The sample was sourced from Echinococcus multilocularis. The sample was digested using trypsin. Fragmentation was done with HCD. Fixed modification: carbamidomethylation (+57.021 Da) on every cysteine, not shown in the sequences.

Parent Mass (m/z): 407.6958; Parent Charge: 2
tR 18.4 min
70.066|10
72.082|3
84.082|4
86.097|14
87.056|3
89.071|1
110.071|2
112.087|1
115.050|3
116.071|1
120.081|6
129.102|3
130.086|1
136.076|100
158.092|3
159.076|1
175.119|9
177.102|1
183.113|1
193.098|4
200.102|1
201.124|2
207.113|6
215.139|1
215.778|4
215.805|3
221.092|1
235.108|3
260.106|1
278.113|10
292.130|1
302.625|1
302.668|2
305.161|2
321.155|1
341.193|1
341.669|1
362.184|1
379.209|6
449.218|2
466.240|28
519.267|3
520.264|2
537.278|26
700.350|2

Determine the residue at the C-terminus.
Arginine, i.e. R.

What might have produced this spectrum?
GGYASGFR (high)

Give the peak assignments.
imm. Y 136.076; y4 466.240; y5 537.278; b3 278.113; y1 175.119; internal YA-CO 207.113; y3 379.209; imm. F 120.081; internal GY-CO 193.098; a2 87.056; b2 115.050; y5-H2O 519.267; y1-NH3 158.092; internal YA 235.108; y4-NH3 449.218; y2-NH3 305.161; internal GY 221.092; y3-NH3 362.184; y6-H2O 2+ 341.669; internal GYA 292.130; imm. R-NH3 112.087; internal AS 159.076; b3-H2O 260.106

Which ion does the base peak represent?
m/z 136.076 is imm. Y: the immonium ion of tyrosine.

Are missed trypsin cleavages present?
None were missed.

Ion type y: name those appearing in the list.
y1, y3, y4 and y5.

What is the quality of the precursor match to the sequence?
Error +0.1 ppm vs. calculated m/z 407.6958.